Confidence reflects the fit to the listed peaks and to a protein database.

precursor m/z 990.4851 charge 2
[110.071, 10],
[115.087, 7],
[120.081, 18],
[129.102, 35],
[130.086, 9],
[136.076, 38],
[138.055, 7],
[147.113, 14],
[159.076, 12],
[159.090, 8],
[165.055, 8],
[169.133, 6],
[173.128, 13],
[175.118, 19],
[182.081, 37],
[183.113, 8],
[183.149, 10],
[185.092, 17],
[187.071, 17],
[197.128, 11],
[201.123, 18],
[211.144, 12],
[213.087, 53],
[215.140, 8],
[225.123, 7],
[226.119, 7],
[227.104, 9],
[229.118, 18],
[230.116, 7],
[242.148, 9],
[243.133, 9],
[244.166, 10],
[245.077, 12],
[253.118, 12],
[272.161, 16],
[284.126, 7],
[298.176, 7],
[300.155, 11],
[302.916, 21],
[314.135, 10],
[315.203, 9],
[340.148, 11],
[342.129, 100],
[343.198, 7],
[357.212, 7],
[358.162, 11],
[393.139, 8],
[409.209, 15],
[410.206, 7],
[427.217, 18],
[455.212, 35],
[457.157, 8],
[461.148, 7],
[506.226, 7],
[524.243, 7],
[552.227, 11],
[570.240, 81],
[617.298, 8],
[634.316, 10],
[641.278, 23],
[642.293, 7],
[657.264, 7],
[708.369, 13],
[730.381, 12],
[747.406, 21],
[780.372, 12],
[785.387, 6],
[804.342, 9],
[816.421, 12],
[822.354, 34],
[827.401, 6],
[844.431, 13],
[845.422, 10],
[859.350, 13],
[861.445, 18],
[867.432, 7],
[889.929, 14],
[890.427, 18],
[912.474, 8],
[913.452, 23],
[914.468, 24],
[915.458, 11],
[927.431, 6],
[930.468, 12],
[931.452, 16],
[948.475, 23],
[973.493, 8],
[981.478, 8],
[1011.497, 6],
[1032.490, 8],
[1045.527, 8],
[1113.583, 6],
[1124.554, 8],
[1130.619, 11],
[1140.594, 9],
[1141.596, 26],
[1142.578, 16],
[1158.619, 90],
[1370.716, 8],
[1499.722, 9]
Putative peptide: KLDNYLNSPLPDEIDAY
Match confidence: firm
Modified residues: none
Chemical formula: C89H134N20O31
Calculated mass: 1978.9524 Da
Mass error: +1.6 ppm
Matched intensity: 48%
Species: Homo sapiens
Observed mass: 1978.956 Da
Residues whose order the peaks leave open: K1-D3, N4-Y5, P11-D12, I14-D15
Annotated peaks: 136.076 Y immonium, 182.081 y1, 253.118 y2, 298.176 int. SPL, 300.155 int. IDA, 340.148 int. DEI-H2O, 342.129 int. PDE, 357.212 b3, 358.162 int. DEI, 393.139 int. DNY, 455.212 int. LPDE, 506.226 int. LDNY, 570.240 int. PDEID, 617.298 b5-NH3, 634.316 b5, 641.278 int. PDEIDA, 730.381 b6-NH3, 747.406 b6, 804.342 y7-H2O, 822.354 y7, 844.431 b7-NH3, 861.445 b7, 930.468 b8-H2O, 931.452 b8-NH3, 948.475 b8, 981.478 parent-H2O^2+, 1032.490 y9, 1045.527 b9, 1130.619 a10, 1140.594 b10-H2O, 1141.596 b10-NH3, 1158.619 b10, 1370.716 b12, 1499.722 b13

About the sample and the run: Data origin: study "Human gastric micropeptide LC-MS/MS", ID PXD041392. The origin of the sample is Homo sapiens. Conditions of this sample: extract: 3-10 kDa ultrafiltration fraction. Digestion of the proteins employed trypsin. Instrument: Orbitrap Fusion Lumos (fragmentation by HCD).